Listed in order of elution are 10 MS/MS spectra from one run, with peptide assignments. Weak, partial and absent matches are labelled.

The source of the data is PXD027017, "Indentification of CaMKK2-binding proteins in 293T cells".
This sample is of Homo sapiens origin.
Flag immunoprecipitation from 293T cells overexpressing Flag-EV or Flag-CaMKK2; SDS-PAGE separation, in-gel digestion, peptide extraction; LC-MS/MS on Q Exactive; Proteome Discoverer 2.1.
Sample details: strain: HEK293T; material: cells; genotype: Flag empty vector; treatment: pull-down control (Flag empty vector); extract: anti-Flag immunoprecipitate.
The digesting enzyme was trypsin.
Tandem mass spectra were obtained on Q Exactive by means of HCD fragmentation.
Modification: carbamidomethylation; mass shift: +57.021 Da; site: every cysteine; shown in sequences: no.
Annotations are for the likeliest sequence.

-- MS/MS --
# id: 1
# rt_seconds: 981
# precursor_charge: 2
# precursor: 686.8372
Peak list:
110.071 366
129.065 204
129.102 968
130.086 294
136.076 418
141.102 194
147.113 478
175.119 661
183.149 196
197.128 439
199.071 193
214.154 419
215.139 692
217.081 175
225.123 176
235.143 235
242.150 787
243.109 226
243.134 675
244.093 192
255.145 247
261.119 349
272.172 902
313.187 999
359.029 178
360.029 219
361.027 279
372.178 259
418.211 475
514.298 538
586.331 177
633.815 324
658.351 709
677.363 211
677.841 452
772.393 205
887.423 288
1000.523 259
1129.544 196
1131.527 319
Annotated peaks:
- 129.102: y1-H2O
- 130.086: y1-NH3
- 147.113: y1
- 214.154: a2
- 225.123: b2-NH3
- 242.150: b2
- 658.351: y7
- 677.841: p-H2O++
- 1131.527: y11
Assignment: QLSEEQPSGNGVK (good)
Formula: C56H93N17O23
Precursor mass error: -2.3 ppm
Explained intensity: 30%
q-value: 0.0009
Protein's organism: Homo sapiens

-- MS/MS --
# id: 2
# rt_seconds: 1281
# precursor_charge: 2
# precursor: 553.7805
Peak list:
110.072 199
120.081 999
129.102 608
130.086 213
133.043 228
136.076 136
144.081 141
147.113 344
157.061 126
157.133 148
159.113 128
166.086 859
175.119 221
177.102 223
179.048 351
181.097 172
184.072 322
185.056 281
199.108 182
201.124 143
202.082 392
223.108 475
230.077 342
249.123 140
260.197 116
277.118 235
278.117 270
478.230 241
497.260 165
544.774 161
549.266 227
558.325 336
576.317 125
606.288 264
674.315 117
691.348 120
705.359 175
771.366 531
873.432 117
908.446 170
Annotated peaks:
- 129.102: y1-H2O
- 130.086: y1-NH3
- 133.043: imm C(cam)
- 147.113: y1
- 544.774: p-H2O++
- 576.317: y5
- 705.359: y6
Assignment: QSSVELCGVK (good)
Formula: C45H79N13O17S
Precursor mass error: +2.4 ppm
Explained intensity: 17%
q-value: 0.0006
Protein's organism: Homo sapiens

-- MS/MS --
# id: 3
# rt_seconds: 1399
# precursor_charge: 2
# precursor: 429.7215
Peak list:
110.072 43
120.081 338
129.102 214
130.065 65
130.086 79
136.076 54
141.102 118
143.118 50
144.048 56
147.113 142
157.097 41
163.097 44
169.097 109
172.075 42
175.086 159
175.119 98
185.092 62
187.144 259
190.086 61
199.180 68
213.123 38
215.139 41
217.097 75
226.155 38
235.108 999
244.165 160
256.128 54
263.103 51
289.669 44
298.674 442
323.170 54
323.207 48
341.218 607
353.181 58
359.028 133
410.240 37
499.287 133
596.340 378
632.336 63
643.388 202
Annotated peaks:
- 120.081: imm F
- 129.102: y1-H2O
- 130.086: y1-NH3
- 141.102: internal PA-CO
- 147.113: y1
- 157.097: internal SP-CO
- 169.097: internal PA
- 185.092: internal SP
- 226.155: y2-H2O
- 235.108: a2
- 244.165: y2
- 256.128: internal PAS
- 263.103: b2
- 289.669: y6-H2O++
- 298.674: y6++
- 323.207: y3-H2O
- 341.218: y3
- 353.181: internal PASP
- 410.240: y4-H2O
- 499.287: y5
- 596.340: y6
Assignment: DFPASPPK (good)
Formula: C40H59N9O12
Precursor mass error: +0.1 ppm
Explained intensity: 72%
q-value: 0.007
Protein's organism: Homo sapiens

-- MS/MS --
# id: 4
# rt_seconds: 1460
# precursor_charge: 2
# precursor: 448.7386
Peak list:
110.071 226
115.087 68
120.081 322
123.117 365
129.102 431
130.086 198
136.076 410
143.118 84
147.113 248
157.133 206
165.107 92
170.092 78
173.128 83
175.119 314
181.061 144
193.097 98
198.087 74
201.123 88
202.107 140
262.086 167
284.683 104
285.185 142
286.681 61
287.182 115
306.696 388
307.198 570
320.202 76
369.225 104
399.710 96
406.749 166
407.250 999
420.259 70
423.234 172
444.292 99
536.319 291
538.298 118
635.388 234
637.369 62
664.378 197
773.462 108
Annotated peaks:
- 120.081: imm F
- 175.119: y1
- 198.087: b2-CH4SO
- 262.086: b2
- 423.234: y3
- 536.319: y4
- 635.388: y5
Assignment: NM(+15.99)VLFTR (firm)
Formula: C39H65N11O11S
Precursor mass error: +4.5 ppm
Explained intensity: 20%
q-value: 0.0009
Protein's organism: Homo sapiens

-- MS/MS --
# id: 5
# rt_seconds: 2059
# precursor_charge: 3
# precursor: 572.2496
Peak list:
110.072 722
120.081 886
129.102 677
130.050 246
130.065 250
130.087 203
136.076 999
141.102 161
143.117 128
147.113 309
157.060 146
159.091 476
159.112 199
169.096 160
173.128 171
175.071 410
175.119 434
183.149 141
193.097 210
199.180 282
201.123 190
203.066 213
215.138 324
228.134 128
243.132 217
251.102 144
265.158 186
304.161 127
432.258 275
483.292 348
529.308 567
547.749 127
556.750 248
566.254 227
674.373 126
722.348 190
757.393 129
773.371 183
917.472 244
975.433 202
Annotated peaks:
- 110.072: imm H
- 159.091: imm W
- 175.071: a2
- 175.119: y1
- 203.066: b2
- 265.158: y5++
- 432.258: y4
- 529.308: y5
- 547.749: y10-H2O++
- 556.750: y10++
- 566.254: p-H2O+++
- 773.371: y7
- 975.433: y9
Assignment: DSVDWHSDDEPSLGR (firm)
Formula: C71H103N21O29
Precursor mass error: +2.3 ppm
Explained intensity: 37%
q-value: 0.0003
Protein's organism: Homo sapiens

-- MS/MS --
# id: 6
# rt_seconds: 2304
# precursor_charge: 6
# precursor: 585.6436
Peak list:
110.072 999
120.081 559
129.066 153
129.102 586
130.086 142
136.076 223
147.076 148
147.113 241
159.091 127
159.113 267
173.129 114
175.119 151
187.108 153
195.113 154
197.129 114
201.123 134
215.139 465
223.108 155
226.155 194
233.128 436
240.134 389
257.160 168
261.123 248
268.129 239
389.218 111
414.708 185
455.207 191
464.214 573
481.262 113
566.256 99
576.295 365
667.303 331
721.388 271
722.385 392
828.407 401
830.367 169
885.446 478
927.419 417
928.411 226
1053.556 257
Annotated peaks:
- 110.072: imm H
- 120.081: imm F
- 129.102: y1-H2O
- 130.086: y1-NH3
- 136.076: imm Y
- 147.113: y1
- 159.113: a2
- 187.108: b2
- 389.218: internal PYK
- 414.708: y7++
- 481.262: y12+++
- 721.388: y12++
- 828.407: y7
- 1053.556: y9
Assignment: VSSSIQHPETPLHISGFHLPYKPKPPQETEK (tentative)

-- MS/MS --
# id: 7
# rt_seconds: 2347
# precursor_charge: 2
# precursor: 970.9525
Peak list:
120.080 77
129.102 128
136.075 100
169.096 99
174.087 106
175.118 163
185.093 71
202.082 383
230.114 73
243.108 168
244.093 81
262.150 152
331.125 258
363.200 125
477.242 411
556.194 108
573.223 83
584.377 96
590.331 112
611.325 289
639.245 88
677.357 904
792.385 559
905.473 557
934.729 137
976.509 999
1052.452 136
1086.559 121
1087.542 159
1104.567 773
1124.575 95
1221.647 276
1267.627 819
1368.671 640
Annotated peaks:
- 136.075: imm Y
- 174.087: a2
- 175.118: y1
- 202.082: b2
- 230.114: internal QT
- 243.108: internal NQ
- 244.093: internal EN
- 262.150: y2
- 331.125: b3
- 363.200: y3
- 477.242: y4
- 556.194: b5-NH3
- 573.223: b5
- 590.331: y5
- 677.357: y6
- 792.385: y7
- 905.473: y8
- 976.509: y9
- 1086.559: y10-H2O
- 1087.542: y10-NH3
- 1104.567: y10
- 1267.627: y11
- 1368.671: y12
Assignment: NSENQTYQALDSLNTSR (firm)
Formula: C78H125N25O33
Precursor mass error: +1.7 ppm
Explained intensity: 84%
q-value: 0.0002
Protein's organism: Homo sapiens

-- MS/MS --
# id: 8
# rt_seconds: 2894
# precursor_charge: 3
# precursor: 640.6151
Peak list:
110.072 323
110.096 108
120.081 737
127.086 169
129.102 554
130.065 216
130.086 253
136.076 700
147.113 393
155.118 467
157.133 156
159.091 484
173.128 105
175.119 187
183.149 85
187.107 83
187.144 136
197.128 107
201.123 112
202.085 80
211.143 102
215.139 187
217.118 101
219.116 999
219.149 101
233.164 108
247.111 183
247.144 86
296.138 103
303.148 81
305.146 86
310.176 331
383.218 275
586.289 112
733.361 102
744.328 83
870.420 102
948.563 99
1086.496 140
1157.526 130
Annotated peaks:
- 110.072: imm H
- 120.081: imm F
- 129.102: y1-H2O
- 130.086: y1-NH3
- 136.076: imm Y
- 147.113: y1
- 159.091: imm W
- 219.116: a2
- 247.111: b2
- 310.176: y2
- 586.289: y4
- 733.361: y5
- 744.328: y12++
- 870.420: y6
- 1086.496: y8
- 1157.526: y9
Assignment: M(+15.99)VWDSQASEHFFEYK (firm)
Formula: C88H118N20O27S
Precursor mass error: +2.0 ppm
Explained intensity: 63%
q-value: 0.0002
Protein's organism: Homo sapiens

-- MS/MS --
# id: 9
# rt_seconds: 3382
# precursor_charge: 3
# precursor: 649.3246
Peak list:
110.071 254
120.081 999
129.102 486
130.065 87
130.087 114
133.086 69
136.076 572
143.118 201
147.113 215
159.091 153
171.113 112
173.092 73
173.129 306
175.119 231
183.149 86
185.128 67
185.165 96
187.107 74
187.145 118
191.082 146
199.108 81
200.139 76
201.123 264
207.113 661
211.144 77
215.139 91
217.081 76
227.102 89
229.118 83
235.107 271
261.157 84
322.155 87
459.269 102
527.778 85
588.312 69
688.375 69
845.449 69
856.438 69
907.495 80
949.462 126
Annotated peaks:
- 120.081: imm F
- 129.102: y1-H2O
- 130.087: y1-NH3
- 147.113: y1
- 207.113: a2
- 235.107: b2
- 856.438: y15++
Assignment: SFVSISEATDCLVDFKK (tentative)

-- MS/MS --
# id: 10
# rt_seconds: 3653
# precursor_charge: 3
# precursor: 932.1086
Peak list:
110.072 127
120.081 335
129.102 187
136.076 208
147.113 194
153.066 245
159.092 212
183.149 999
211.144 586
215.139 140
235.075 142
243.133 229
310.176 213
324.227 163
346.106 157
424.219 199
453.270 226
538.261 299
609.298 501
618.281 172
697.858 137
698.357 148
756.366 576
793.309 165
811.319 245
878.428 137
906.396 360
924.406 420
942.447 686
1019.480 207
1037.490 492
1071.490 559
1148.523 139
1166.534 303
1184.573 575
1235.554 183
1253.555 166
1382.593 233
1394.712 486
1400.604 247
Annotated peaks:
- 110.072: imm H
- 120.081: imm F
- 129.102: y1-H2O
- 136.076: imm Y
- 147.113: y1
- 159.092: imm W
- 183.149: internal PL-CO
- 211.144: internal PL
- 215.139: internal EL-CO
- 235.075: internal SM(+15.99)
- 243.133: internal EL
- 310.176: y2
- 324.227: internal PLL
- 424.219: y3
- 453.270: internal PLLE
- 538.261: y4
- 609.298: y5
- 618.281: b11-H2O++
- 697.858: y11++
- 698.357: y11++ 13C
- 756.366: y6
- 793.309: b7-H2O
- 811.319: b7
- 906.396: b8-H2O
- 924.406: b8
- 942.447: y7
- 1019.480: b9-H2O
- 1037.490: b9
- 1071.490: y8
- 1148.523: b10-H2O
- 1166.534: b10
- 1184.573: y9
- 1235.554: b11-H2O
- 1253.555: b11
- 1382.593: b12-H2O
- 1394.712: y11
- 1400.604: b12
Assignment: ETGQEHELIESM(+15.99)PLLEWFANNYK (firm)
Formula: C125H184N30O41S
Precursor mass error: +3.0 ppm
Explained intensity: 96%
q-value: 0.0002
Protein's organism: Homo sapiens